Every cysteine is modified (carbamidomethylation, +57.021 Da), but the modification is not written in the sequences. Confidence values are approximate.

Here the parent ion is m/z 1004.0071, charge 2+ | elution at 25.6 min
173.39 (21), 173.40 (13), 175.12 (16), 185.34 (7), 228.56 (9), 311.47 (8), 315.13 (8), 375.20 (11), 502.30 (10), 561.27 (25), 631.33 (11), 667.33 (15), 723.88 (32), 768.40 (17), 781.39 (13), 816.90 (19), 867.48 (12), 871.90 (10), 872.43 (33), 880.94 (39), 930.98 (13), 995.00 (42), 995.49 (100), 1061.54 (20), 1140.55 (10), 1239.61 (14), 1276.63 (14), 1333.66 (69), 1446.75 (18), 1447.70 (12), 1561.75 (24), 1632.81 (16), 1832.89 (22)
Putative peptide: FVQADIGNTGHVHEVLDR
Confidence in the match: 99%
Mods: none
Calculated mass: 2005.9970 Da
Precursor mass error: +1.3 ppm
Matched intensity: 82%
Backbone bonds with an ion: 12 of 17
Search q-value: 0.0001
Source protein: dTDP-glucose 4,6-dehydratase (rffG1, A0A0D8FY04)
Location: 53-70
Annotated peaks:
173.39 21 unknown
173.40 13 unknown
175.12 16 y1
185.34 7 unknown
228.56 9 unknown
311.47 8 unknown
315.13 8 unknown
375.20 11 b3
502.30 10 y4
561.27 25 b5
631.33 11 y5
667.33 15 y12(2+)
723.88 32 y13(2+)
768.40 17 y6
781.39 13 y14(2+)
816.90 19 y15(2+)
867.48 12 y7
871.90 10 unknown
872.43 33 y16-NH3(2+)
880.94 39 y16(2+)
930.98 13 unknown
995.00 42 p-H2O(2+)
995.49 100 p-NH3(2+)
1061.54 20 y9
1140.55 10 b11
1239.61 14 b12
1276.63 14 y11
1333.66 69 y12
1446.75 18 y13
1447.70 12 unknown
1561.75 24 unknown
1632.81 16 y15
1832.89 22 b17

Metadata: Material from Ferrimicrobium acidiphilum DSM 19497 was analysed. Experimental condition: run type: fraction series; strain: DSM 19497; material: cells; fraction: basic reverse phase fraction 09. Protein digestion was performed with trypsin. Recorded with HCD fragmentation (instrument: Orbitrap Fusion).